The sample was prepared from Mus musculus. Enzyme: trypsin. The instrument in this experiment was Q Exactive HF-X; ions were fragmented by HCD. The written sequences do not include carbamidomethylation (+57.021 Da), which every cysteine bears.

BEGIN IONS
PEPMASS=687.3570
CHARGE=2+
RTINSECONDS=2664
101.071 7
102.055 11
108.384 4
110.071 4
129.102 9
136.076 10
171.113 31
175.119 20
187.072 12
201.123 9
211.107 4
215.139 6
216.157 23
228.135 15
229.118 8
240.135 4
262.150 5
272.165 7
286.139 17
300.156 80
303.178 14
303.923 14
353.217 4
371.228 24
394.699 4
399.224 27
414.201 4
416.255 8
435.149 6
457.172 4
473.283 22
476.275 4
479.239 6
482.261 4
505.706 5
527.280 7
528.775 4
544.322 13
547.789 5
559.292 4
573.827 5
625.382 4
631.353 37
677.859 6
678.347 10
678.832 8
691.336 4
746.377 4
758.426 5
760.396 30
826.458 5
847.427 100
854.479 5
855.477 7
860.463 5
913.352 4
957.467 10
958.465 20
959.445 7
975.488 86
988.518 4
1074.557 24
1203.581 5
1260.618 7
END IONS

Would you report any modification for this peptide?
Negative.

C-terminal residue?
R = arginine.

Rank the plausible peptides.
LGEVQSESAGIQR (99%)

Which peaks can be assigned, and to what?
immonium Q 101.071, immonium E 102.055, b2 171.113, y1 175.119, int. GE 187.072, int. EV-CO 201.123, int. EV-H2O 211.107, int. VQ 228.135, int. EV 229.118, int. GEV 286.139, b3 300.156, y2 303.178, a4 371.228, b4 399.224, int. GEVQ 414.201, y4 473.283, y9-H2O++ 479.239, b5 527.280, y10-H2O++ 528.775, y5 544.322, y6 631.353, precursor-H2O++ 678.347, y7 760.396, y8 847.427, y9 975.488, y10 1074.557, y12 1260.618

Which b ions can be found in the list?
b2, b3, b4 and b5.